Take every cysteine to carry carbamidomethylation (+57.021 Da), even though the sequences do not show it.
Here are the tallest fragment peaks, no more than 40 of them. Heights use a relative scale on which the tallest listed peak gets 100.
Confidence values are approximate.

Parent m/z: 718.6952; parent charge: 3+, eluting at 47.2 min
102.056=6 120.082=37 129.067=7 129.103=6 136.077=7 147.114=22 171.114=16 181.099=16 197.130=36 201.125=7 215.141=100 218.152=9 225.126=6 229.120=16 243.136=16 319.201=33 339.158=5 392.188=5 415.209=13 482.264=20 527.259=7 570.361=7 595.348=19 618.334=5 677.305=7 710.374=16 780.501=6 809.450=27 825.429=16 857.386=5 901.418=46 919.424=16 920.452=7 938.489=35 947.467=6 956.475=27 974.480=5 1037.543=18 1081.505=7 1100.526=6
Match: EIFDSRGNPTVEVDLYTAK
Posterior probability: 0.99
Modifications: none
Formula: C95H148N24O33
Theoretical neutral mass: 2153.0641 Da
Precursor error: -0.1 ppm
Intensity explained: 80%
Backbone bonds with an ion: 12 of 18
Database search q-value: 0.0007
Neutral mass: 2153.064 Da
Annotated peaks:
y1 147.114
y2 218.152
y3 319.201
y4 482.264
y5 595.348
y6 710.374
y7 809.450
y8 938.489
y9 1037.543
y11++ 618.334
y15++ 825.429
y17++ 956.475
b2 243.136
b8 919.424
y1-H2O 129.103
y2-NH3 201.125
y17-H2O++ 947.467
b2-H2O 225.126
b8-H2O 901.418
b10-NH3 1100.526
a1 102.056
a2 215.141
internal VE 229.120
internal SRGN 415.209
F immonium 120.082
Y immonium 136.077

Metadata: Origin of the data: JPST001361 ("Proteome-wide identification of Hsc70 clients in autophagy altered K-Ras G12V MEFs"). The sample material stems from Mus musculus. Sample details: strain: mouse embryonic fibroblasts, K-Ras G12V; material: cells; extract: Hsc70 co-immunoprecipitation. The proteins had been digested by trypsin. MS/MS acquired on Q Exactive.